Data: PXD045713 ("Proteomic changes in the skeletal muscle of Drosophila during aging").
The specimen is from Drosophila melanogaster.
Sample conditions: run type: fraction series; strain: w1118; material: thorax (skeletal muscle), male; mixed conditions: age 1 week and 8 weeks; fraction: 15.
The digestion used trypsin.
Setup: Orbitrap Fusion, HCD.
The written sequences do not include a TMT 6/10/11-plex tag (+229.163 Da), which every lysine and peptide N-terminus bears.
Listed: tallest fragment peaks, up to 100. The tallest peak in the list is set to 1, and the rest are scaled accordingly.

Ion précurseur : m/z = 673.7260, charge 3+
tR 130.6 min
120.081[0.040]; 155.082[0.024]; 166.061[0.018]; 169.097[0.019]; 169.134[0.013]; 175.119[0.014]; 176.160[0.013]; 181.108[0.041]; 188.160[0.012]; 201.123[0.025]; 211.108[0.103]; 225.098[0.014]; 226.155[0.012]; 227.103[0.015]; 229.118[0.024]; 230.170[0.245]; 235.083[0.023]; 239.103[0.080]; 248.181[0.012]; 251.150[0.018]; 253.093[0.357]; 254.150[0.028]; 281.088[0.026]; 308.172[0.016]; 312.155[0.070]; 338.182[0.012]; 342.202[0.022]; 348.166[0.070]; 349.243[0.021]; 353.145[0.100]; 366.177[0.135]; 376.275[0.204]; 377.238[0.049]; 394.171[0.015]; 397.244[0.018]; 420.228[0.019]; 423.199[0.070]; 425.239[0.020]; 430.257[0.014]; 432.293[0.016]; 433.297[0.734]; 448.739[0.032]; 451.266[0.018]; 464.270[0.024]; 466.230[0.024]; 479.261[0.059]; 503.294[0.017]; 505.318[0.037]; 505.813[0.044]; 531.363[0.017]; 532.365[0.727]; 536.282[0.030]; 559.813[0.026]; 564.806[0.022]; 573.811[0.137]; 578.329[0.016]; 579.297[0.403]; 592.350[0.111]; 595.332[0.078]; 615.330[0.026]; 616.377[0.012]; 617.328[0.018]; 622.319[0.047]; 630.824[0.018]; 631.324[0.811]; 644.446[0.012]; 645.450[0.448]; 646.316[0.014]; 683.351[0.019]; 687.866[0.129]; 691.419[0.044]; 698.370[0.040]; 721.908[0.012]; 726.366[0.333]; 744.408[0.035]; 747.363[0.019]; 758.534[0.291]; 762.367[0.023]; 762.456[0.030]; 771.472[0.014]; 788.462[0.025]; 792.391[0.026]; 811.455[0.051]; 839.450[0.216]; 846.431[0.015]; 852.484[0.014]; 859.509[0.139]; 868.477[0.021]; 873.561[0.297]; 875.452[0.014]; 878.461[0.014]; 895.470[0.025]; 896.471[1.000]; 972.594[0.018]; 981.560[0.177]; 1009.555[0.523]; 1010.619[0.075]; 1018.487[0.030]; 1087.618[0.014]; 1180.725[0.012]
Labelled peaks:
y1+: 376.275
y2+: 433.297
y3+: 532.365
y4+: 645.450
y5+: 758.534
y6+: 873.561
y7+: 1010.619
y7++: 505.813
y9+: 1180.725
b1+: 377.238
b2+: 464.270
b3+: 579.297
b4+: 726.366
b5+: 839.450
b6+: 896.471
b7+: 1009.555
b8++: 573.811
b9++: 631.324
b10++: 687.866
b11++: 744.408
b6-H2O+: 878.461
b8-H2O++: 564.806
b9-H2O++: 622.319
a1+: 349.243
a4+: 698.370
a5+: 811.455
a6+: 868.477
a7+: 981.560
int. DL-CO: 201.123
int. HD-CO: 225.098
int. DL: 229.118
int. IH: 251.150
int. HD: 253.093
int. GIH: 308.172
int. DLL: 342.202
int. IHD: 366.177
int. GIHD: 423.199
int. IHDL: 479.261
Imm-F: 120.081
tag ion: 230.170
Candidates, best first:
1. FSDFLGIHDLLVGK (prob. 0.99)
Elemental formula: C90[13C]8H153N19[15N]2O24; Neutral mass: 2018.156 Da; Order not fixed by the main ion series: none